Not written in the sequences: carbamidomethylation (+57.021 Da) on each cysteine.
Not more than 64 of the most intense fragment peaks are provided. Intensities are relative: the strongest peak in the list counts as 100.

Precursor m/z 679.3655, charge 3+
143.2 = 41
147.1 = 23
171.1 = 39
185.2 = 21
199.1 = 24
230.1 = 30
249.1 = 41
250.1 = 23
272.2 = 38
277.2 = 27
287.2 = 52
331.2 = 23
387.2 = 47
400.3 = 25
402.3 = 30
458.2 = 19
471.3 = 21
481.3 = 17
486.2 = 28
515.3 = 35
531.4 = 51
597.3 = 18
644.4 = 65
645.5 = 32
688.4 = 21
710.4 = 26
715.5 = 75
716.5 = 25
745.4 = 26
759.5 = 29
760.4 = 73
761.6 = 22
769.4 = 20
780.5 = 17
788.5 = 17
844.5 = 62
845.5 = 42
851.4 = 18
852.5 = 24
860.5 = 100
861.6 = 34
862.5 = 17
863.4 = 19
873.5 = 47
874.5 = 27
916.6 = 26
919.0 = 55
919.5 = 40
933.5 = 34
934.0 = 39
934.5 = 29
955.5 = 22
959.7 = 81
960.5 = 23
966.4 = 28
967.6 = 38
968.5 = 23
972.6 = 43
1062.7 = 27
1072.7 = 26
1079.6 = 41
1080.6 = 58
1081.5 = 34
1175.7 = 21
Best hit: GLTQVHLNNSGAEAIEAAIK
How sure: secure
Other contenders: n/a
Modified residues: none | Molecular formula: C87H146N26O30 | Calculated mass: 2035.0698 Da | Error: +2.4 ppm | Share of listed intensity explained: 33% | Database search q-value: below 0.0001 | Neutral mass: 2035.075 Da | Residues the ladder does not order: G1-L2, H6-N8, N9-S10, G11-A12, A18-I19
What each peak is: y1 +K (147.1) | y3 +AI (331.2) | y4 +A (402.3) | y5 +E (531.4) | y6 +I (644.4) | y7 +A (715.5) | y8 +E (844.5) | y10 +GA (972.6) | y15++ (769.4) | y18++ +TQV (934.0) | b2 +GL (171.1) | b3 +T (272.2) | b4 +Q (400.3) | b8 (863.4) | b5-H2O (481.3) | a2 (143.2) | a5 (471.3) | y6 isotope (645.5) | y7 isotope (716.5) | y8 isotope (845.5)

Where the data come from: The sample was prepared from Nitrosopumilus maritimus SCM1. Conditions of this sample: strain: SCM1; material: whole cells; medium: trace metal clean medium with 1 mM ammonia. The peptides come from proteins digested with trypsin. The data come from Orbitrap Fusion. Expect fragment mass errors of up to 0.5 m/z.